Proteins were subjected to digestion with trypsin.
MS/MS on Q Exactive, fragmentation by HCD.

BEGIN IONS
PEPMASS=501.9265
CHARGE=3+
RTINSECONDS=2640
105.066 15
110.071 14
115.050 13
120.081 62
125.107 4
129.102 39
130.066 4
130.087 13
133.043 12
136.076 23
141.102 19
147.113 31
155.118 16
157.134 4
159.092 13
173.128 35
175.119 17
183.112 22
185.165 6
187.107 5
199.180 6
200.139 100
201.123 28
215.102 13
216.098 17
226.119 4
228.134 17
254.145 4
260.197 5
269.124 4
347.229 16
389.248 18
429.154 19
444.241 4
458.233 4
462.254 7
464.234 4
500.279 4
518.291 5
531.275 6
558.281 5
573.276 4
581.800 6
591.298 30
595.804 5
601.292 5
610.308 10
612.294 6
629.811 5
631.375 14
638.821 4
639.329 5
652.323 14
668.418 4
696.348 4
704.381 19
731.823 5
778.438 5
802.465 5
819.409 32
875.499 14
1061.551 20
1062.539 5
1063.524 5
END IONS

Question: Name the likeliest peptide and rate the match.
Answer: NISQK[GG]DIEDSIK (confidence 0.99)

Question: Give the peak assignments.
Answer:
| m/z | ion |
|---|---|
| 200.139 | a2 |
| 129.102 | y1-H2O |
| 819.409 | y7 |
| 147.113 | y1 |
| 591.298 | y5 |
| 1061.551 | y8 |
| 704.381 | y6 |
| 228.134 | b2 |
| 347.229 | y3 |
| 130.087 | y1-NH3 |
| 462.254 | y4 |
| 531.275 | y8^2 |
| 260.197 | y2 |
| 629.811 | y10-H2O^2 |
| 638.821 | y10^2 |
| 458.233 | int. SQK[GG] |
| 444.241 | y4-H2O |

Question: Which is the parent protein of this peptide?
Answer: Annexin A3 (Anxa3, O35639), residues 218 to 229.

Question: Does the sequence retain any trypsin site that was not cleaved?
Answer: None.

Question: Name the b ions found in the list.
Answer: b2.